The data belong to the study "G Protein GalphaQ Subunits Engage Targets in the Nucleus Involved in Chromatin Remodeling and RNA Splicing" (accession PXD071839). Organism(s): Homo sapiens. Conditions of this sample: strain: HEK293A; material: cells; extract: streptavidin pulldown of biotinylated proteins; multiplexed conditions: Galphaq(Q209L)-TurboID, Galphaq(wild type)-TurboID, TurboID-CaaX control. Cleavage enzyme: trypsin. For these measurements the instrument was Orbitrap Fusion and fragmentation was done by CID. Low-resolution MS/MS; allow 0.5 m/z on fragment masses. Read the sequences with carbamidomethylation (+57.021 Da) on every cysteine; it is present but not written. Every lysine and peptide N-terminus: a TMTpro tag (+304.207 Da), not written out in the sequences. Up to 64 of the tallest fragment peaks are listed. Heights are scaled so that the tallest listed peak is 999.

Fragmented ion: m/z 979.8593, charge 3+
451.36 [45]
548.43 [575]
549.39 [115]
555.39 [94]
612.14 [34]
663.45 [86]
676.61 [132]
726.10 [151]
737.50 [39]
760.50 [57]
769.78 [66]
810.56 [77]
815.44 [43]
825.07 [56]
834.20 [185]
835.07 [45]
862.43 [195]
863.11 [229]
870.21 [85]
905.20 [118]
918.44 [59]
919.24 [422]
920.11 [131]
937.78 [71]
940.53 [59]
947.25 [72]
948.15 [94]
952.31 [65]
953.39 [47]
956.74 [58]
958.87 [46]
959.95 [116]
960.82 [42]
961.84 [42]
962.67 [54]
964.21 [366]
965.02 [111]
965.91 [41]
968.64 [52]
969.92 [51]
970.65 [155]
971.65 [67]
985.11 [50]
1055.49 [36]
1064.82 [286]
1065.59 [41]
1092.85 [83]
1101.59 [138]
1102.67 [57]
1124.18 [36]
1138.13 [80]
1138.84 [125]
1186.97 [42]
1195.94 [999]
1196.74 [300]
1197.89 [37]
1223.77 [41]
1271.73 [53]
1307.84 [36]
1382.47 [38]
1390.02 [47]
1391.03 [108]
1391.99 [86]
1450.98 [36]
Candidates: {"KAGEDLEVSEGLMCFDPK": "confident"}
Modifications: only the fixed ones
Error: +3.9 ppm
Explained intensity: 55%
Bond coverage: 14 of 17
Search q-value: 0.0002
Neutral mass: 2936.556 Da
Order taken from the database: A2-D5
Marked peaks: {"451.36": "y1", "548.43": "y2", "549.39": "y2 13C", "555.39": "b5(2+)", "612.14": "b6(2+)", "663.45": "y3", "676.61": "b7(2+)", "726.10": "b8(2+)", "737.50": "b1", "769.78": "b9(2+)", "810.56": "y4", "834.20": "b10(2+)", "862.43": "b11(2+)", "919.24": "b12(2+)", "970.65": "y5", "971.65": "y5 13C", "1064.82": "b14(2+)", "1101.59": "y6", "1102.67": "y6 13C", "1138.13": "b15(2+)", "1195.94": "b16(2+)", "1271.73": "y8", "1450.98": "b8"}